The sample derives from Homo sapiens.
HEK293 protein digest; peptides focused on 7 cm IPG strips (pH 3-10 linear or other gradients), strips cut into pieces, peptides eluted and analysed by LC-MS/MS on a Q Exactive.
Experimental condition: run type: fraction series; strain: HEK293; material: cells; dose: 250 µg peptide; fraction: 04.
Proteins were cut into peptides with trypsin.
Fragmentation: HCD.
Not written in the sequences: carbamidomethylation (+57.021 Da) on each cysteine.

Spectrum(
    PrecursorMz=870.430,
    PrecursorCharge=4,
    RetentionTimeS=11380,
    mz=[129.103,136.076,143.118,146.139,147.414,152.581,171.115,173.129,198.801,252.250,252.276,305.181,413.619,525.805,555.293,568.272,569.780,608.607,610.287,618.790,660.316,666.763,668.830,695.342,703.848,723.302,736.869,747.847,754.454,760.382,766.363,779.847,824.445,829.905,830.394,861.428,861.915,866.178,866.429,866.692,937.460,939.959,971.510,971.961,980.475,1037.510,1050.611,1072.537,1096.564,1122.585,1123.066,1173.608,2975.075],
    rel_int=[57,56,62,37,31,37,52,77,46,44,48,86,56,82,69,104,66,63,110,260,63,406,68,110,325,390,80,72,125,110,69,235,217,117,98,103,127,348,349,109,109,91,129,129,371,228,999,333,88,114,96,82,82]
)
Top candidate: GLSNHFQVN[Deamidated]HTVALSTIGESNYHFGVTYVGTK (confidence 0.65); GLSN[Deamidated]HFQVNHTVALSTIGESNYHFGVTYVGTK (confidence 0.15); GLSNHFQ[Deamidated]VNHTVALSTIGESNYHFGVTYVGTK (confidence 0.10)
These differ only in where the modification sits.
Neutral mass: 3477.691 Da
Peak identities (first sequence):
980.475 → y18 2+
866.429 → b8-NH3
866.178 → precursor-NH3 4+
1072.537 → y20 2+
703.848 → b13 2+
618.790 → b11 2+
824.445 → y8
971.510 → y9
971.961 → y18-NH3 2+
829.905 → y15 2+
610.287 → b11-NH3 2+
695.342 → b13-NH3 2+
760.382 → b14 2+
568.272 → b10 2+
305.181 → y3
736.869 → y13 2+
766.363 → b7-H2O
143.118 → a2
129.103 → y1-H2O
136.076 → imm. Y
171.115 → b2